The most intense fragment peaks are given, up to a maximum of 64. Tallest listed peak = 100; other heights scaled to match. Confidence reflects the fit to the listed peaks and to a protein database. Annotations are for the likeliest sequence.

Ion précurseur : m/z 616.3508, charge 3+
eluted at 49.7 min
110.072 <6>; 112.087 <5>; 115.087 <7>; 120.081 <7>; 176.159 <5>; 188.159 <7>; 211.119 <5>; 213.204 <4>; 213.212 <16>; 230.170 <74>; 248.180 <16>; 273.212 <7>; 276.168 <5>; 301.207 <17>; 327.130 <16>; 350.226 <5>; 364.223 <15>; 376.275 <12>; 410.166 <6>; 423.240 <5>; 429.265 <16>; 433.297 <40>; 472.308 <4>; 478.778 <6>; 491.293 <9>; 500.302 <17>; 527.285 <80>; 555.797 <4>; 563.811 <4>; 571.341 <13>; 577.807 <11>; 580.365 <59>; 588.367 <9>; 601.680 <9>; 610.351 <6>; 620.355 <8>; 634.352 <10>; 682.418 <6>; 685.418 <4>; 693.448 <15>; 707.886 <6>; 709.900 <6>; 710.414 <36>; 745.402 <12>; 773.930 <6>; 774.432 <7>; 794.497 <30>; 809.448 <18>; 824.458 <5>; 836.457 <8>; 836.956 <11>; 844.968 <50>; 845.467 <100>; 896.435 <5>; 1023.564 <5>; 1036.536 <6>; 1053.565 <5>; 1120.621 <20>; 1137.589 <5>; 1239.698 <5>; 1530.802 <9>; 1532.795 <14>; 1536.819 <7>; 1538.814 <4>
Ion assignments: 376.28 = y1 +K(tmt) | 433.30 = y2 +G | 580.37 = y3 +F | 693.45 = y4 +I | 794.50 = y5 +T | 1023.56 = y8 +GGD | 1120.62 = y9 +P | 709.90 = y12++ +AAR | 773.93 = y13++ +Q | 301.21 = b1 +(tmt)-A | 429.27 = b2 +Q | 500.30 = b3 +A | 571.34 = b4 +A | 364.22 = b5++ +R | 1053.57 = b9 | 527.29 = b9++ | 577.81 = b10++ +T | 634.35 = b11++ +I | 707.89 = b12++ +F | 710.41 = b5-NH3 | 1036.54 = b9-NH3 | 1137.59 = b10-NH3 | 273.21 = a1 | 472.31 = a3 | 610.35 = precursor-H2O+++ | 327.13 = internal PGGD | 112.09 = imm R-NH3 | 120.08 = imm F | 230.17 = whole tag | 774.43 = y13++ iso1
Top hit: (tmt)-AQAARPGGDTIFGK(tmt) 99%
Elemental formula: C76[13C]8H137N21[15N]2O23 | Matched intensity: 59% | Backbone bonds with an ion: 11 of 13 | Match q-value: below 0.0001 | Residues whose order the peaks leave open: G7-D9

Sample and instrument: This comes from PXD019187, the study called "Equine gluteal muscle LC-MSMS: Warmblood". The specimen is from Equus caballus. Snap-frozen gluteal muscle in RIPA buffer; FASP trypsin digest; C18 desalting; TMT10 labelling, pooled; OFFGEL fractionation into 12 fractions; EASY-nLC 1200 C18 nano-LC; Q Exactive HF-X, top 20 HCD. The sample: strain: Warmblood; material: gluteus medius muscle; mixed groups: myofibrillar myopathy and control horses in one TMT10 set; extract: RIPA buffer protein extract, tryptic peptides. The proteins underwent trypsin digestion.